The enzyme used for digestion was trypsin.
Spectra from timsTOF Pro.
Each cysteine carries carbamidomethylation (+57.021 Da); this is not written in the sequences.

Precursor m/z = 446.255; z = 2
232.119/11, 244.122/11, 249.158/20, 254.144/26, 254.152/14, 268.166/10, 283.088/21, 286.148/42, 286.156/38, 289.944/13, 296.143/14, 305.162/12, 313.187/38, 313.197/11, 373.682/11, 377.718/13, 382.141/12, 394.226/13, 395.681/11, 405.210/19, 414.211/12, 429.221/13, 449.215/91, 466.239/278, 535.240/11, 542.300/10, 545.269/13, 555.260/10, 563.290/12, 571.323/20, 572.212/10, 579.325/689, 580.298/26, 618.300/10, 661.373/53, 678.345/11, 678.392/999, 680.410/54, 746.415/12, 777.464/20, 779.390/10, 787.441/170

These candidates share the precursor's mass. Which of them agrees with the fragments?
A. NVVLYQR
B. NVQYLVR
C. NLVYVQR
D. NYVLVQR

Answer: A (NVVLYQR). The matched b and y ions number 5 for A, 2 for B, 1 for C and 1 for D.

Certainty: 0.99
Annotation:
678.392  y5
579.325  y4
466.239  y3
449.215  y3-NH3
286.148  y2-NH3
313.187  b3
571.323  b5-H2O
777.464  y6
405.210  LYQ internal